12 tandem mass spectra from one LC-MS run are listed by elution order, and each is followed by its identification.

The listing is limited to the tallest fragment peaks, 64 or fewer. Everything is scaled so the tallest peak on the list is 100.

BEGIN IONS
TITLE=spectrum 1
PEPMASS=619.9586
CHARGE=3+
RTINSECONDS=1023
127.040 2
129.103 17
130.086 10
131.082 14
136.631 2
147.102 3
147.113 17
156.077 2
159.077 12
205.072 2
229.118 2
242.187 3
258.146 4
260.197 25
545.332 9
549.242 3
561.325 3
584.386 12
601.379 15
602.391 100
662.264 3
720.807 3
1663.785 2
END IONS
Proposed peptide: SAVEDHYKDDHSVDIK
P(correct): 90%
Protein: GPI anchored protein, putative (AFUA_4G09600, Q4WPK6); Measured neutral mass: 1856.854 Da; Specificity: one end was not made by the enzyme; Order taken from the database: S1-A2, E4-H11, S12-D14
Ion assignments: 260.197 y2+ | 147.113 y1+ | 129.103 y1-H2O+ | 131.082 a2+ | 159.077 b2+ | 130.086 y1-NH3+ | 258.146 b3+ | 242.187 y2-H2O+ | 561.325 y5+

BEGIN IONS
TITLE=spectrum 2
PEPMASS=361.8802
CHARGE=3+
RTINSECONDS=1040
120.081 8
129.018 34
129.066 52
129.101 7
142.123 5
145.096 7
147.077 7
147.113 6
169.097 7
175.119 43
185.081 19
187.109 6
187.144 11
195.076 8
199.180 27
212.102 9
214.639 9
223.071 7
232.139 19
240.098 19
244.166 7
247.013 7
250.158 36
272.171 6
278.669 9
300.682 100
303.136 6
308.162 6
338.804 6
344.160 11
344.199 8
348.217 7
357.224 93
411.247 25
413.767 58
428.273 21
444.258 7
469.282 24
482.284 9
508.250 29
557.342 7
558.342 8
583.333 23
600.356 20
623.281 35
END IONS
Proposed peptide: EQLITAPRR
P(correct): 99%
Protein: Dipeptidyl-peptidase 5 (AFUA_2G09030, P0C959); Measured neutral mass: 1082.619 Da; Specificity: one end was not made by the enzyme; Order taken from the database: E1-Q2, P7-R8
Ion assignments: 300.682 y5++ | 357.224 y6++ | 413.767 y7++ | 175.119 y1+ | 250.158 y4++ | 411.247 y3-NH3+ | 469.282 y8-NH3++ | 583.333 y5-NH3+ | 428.273 y3+ | 600.356 y5+ | 240.098 b2-H2O+ | 482.284 y4-NH3+ | 214.639 y3++ | 348.217 y6-H2O++ | 169.097 int AP

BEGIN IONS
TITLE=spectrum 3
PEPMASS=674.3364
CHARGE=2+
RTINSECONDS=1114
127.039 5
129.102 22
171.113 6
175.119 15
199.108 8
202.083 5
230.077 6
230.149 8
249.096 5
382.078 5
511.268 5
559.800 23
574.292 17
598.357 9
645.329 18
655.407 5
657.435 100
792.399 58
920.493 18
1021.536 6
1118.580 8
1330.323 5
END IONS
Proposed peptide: NDPTKFAGNVER
P(correct): 99%
Protein: NAD dependent epimerase/dehydratase (AFUA_6G13740, Q4WLF2); Measured neutral mass: 1346.658 Da; Specificity: one end was not made by the enzyme; Order taken from the database: N1-D2, G8-E11
Ion assignments: 792.399 y7+ | 559.800 y10++ | 645.329 y6+ | 920.493 y8+ | 574.292 y5+ | 175.119 y1+ | 230.149 int TK | 1118.580 y10+ | 199.108 int PT | 1021.536 y9+ | 230.077 b2+ | 171.113 int PT-CO | 511.268 y9++ | 202.083 a2+

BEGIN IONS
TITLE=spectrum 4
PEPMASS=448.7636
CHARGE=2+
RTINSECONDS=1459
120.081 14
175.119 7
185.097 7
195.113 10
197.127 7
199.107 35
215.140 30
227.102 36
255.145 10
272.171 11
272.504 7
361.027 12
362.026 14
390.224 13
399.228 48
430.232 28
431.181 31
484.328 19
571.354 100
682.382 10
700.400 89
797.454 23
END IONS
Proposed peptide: VPESVLPR
P(correct): 99%
Protein: Probable alpha/beta-glucosidase agdC (agdC, Q4WRH9); Measured neutral mass: 895.513 Da; Specificity: one end was not made by the enzyme; Order taken from the database: V5-L6
Ion assignments: 571.354 y5+ | 700.400 y6+ | 399.228 y7++ | 227.102 int PE | 199.107 int PE-CO | 797.454 y7+ | 484.328 y4+ | 390.224 y7-H2O++ | 272.171 y2+ | 255.145 y2-NH3+ | 682.382 y6-H2O+ | 175.119 y1+ | 197.127 b2+

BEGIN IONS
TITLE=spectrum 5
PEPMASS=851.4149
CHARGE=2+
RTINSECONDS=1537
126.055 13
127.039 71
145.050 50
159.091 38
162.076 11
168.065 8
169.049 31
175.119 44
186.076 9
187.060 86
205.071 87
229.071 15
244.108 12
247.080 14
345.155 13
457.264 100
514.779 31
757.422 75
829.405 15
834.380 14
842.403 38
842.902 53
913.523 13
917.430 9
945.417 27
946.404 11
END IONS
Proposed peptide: WGTAEEDRPPSLSTR
P(correct): 90%
Protein: Alpha-1,2-mannosidase family protein, putative (AFUA_1G10790, Q4WT26); Measured neutral mass: 1700.815 Da; Order taken from the database: W1-G2, A4-E6, P9-T14
Ion assignments: 457.264 y8++ | 757.422 y7+ | 842.902 precursor-NH3++ | 175.119 y1+ | 159.091 immonium W | 842.403 precursor-H2O++ | 514.779 y9++ | 945.417 b8+ | 345.155 b3+ | 913.523 y8+ | 244.108 b2+

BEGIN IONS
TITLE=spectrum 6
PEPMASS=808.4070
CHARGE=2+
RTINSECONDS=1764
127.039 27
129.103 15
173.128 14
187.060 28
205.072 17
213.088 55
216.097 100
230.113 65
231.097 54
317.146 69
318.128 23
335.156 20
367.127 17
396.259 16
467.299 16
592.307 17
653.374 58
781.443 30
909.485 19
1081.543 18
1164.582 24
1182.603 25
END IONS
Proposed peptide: KGPIAWQQGDTVSQT
P(correct): 99%
Protein: Probable glucan 1,3-beta-glucosidase A (exgA, Q4WK60); Measured neutral mass: 1614.799 Da; Specificity: one end was not made by the enzyme; Order taken from the database: K1-I4, G9-D10, S13-T15
Ion assignments: 216.097 int SQ | 317.146 y3-H2O+ | 230.113 y2-H2O+ | 653.374 b6+ | 231.097 y2-NH3+ | 781.443 b7+ | 1182.603 b11+ | 1164.582 b11-H2O+ | 318.128 y3-NH3+ | 335.156 y3+ | 909.485 b8+ | 1081.543 b10+ | 467.299 b5+ | 396.259 b4+

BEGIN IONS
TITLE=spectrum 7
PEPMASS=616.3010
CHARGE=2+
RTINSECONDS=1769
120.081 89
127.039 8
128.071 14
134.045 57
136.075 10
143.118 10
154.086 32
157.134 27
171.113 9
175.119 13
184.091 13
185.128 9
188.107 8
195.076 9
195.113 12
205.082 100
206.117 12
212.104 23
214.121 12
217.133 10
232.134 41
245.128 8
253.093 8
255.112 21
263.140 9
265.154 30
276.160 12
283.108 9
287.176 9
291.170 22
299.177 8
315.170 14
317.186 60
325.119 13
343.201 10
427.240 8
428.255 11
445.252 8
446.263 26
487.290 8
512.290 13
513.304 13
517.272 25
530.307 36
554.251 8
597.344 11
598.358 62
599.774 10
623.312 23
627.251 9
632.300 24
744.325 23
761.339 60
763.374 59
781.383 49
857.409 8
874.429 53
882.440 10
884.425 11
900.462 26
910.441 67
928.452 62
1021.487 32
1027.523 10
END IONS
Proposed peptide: ALVSHDGTFVAD
P(correct): 99%
Protein: Dipeptidyl-peptidase 5 (AFUA_2G09030, P0C959); Measured neutral mass: 1230.587 Da; Specificity: one end was not made by the enzyme; Order taken from the database: A1-L2, V3-D6, G7-T8
Ion assignments: 205.082 y2+ | 120.081 immonium F | 910.441 b9-H2O+ | 928.452 b9+ | 763.374 b8-H2O+ | 134.045 y1+ | 781.383 b8+ | 157.134 a2+ | 900.462 a9+ | 623.312 b6+ | 1027.523 b10+ | 185.128 b2+

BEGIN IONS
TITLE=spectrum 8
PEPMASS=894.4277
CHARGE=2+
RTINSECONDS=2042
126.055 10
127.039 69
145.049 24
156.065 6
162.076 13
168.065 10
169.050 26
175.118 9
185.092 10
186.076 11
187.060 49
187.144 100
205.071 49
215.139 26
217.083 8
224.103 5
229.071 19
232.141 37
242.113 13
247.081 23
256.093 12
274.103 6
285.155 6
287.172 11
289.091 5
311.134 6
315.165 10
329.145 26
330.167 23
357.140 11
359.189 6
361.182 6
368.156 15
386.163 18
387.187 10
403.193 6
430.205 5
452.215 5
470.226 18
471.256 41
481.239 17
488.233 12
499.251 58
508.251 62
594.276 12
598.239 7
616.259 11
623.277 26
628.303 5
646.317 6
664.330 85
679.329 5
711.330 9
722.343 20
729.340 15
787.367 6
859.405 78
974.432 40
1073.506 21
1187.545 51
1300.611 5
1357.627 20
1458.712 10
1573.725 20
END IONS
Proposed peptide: TIDTGINVDHVDFEGR
P(correct): 99%
Protein: Alkaline protease 2 (alp2, P87184); Measured neutral mass: 1786.841 Da; Specificity: one end was not made by the enzyme; Order taken from the database: T1-I2
Ion assignments: 187.144 a2+ | 859.405 y7+ | 508.251 y4+ | 1187.545 y10+ | 974.432 y8+ | 232.141 y2+ | 623.277 y5+ | 329.145 int NVD | 215.139 b2+ | 330.167 b3+ | 1073.506 y9+ | 1573.725 y14+ | 722.343 y6+ | 470.226 b5-H2O+ | 256.093 int DTG-H2O | 594.276 y10++ | 488.233 b5+ | 1458.712 y13+ | 387.187 int IDTG | 175.118 y1+ | 217.083 int DT | 274.103 int DTG | 285.155 int GIN | 361.182 y3+ | 787.367 y14++ | 1300.611 y11+ | 679.329 y12++

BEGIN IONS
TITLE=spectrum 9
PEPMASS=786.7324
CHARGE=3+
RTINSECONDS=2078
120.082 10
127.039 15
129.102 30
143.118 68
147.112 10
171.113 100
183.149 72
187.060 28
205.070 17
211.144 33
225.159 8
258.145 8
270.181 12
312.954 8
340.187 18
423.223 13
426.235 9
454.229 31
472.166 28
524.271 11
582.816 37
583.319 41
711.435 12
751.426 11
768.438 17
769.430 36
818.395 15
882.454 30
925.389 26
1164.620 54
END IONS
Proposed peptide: AVVPLENPDGSDPGKSGTLTFEK
P(correct): 90%
Protein: chitinase (AFUA_3G07160, A4D9F7); Measured neutral mass: 2357.175 Da; Specificity: one end was not made by the enzyme; Order taken from the database: A1-V2, P4-N7, P8-D12, P13-K15, S16-L19, F21-E22
Ion assignments: 171.113 b2+ | 183.149 int PL-CO | 143.118 a2+ | 1164.620 y11+ | 583.319 y11++ 13C | 582.816 y11++ | 211.144 int PL | 454.229 int PLEN | 882.454 y8+ | 129.102 y1-H2O+ | 472.166 int PDGSD | 340.187 int PLE | 818.395 y16++ | 423.223 y3+ | 270.181 b3+ | 524.271 y4+ | 120.082 immonium F | 147.112 y1+ | 258.145 y2-H2O+

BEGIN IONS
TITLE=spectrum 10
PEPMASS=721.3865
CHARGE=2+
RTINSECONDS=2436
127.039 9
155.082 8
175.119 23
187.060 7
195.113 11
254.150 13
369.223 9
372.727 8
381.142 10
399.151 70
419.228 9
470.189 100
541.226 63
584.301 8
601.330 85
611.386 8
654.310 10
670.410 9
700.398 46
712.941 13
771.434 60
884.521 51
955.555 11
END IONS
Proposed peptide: QATDAALAVPLSER
P(correct): 90%
Protein: FAD-linked oxidoreductase fmqD (fmqD, Q4WLW6); Measured neutral mass: 1440.758 Da; Order taken from the database: Q1-A5, P10-E13
Ion assignments: 470.189 b5-NH3+ | 601.330 y5+ | 399.151 b4-NH3+ | 541.226 b6-NH3+ | 771.434 y7+ | 884.521 y8+ | 700.398 y6+ | 175.119 y1+ | 955.555 y9+ | 654.310 b7-NH3+ | 584.301 y5-NH3+

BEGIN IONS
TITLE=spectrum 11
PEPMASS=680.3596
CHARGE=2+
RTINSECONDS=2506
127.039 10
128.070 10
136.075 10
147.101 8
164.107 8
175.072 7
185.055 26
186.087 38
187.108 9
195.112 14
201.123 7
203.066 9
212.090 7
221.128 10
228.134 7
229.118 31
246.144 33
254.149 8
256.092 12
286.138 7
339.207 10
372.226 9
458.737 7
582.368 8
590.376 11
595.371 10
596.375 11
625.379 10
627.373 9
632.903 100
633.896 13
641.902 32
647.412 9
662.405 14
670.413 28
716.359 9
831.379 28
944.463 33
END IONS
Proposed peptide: DSASGKLGDLVANL
P(correct): 90%
Protein: 6-phosphogluconolactonase (AFUA_2G05240, Q4WHI9); Measured neutral mass: 1358.705 Da; Specificity: one end was not made by the enzyme; Order taken from the database: D1-S2, A3-G8, V11-A12, N13-L14
Ion assignments: 246.144 y2+ | 944.463 b10+ | 229.118 y2-NH3+ | 831.379 b9+ | 185.055 b2-H2O+ | 256.092 b3-H2O+ | 203.066 b2+ | 716.359 b8+ | 175.072 a2+ | 286.138 int LGD | 228.134 y2-H2O+

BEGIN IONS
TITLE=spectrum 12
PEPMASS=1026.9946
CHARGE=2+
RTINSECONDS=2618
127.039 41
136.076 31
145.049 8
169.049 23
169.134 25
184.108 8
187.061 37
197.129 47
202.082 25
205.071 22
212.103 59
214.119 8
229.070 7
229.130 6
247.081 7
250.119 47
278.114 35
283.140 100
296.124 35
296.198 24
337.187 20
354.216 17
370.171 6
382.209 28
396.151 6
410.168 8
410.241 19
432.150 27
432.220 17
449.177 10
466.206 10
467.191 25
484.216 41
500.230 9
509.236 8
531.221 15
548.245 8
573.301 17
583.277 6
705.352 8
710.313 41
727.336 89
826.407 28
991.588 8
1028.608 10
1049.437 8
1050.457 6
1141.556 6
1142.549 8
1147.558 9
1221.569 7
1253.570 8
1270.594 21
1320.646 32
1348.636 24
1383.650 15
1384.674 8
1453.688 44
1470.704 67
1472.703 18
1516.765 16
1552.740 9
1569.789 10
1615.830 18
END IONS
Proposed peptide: SNPNAVSLEDTVVPVVNYN with a sodium ion in place of a proton (+21.982 Da) (unlocalised)
P(correct): 90%
Protein: Dipeptidyl-peptidase 5 (AFUA_2G09030, P0C959); Measured neutral mass: 2051.975 Da
Ion assignments: 283.140 int PNA | 1470.704 y13+ | 1453.688 y13-NH3+ | 484.216 b5+ | 278.114 y2-H2O+ | 296.124 y2+ | 1320.646 a13+ | 136.076 immonium Y | 382.209 int PNAV | 202.082 b2+ | 467.191 b5-NH3+ | 296.198 int VVP | 1348.636 b13+ | 1270.594 y11+ | 410.241 int PVVN | 573.301 int PVVNY | 466.206 b5-H2O+ | 1569.789 y14+ | 1552.740 y14-NH3+ | 1142.549 y10+ 13C | 705.352 y6+ | 410.168 y3+ | 1049.437 b10+ | 1253.570 y11-NH3+ | 509.236 y4+ | 396.151 b4-NH3+ | 583.277 b6+ | 1141.556 y10+

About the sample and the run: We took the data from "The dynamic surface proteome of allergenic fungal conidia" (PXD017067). The sample: material: resting conidia. Cleaved with trypsin. The instrument was Q Exactive.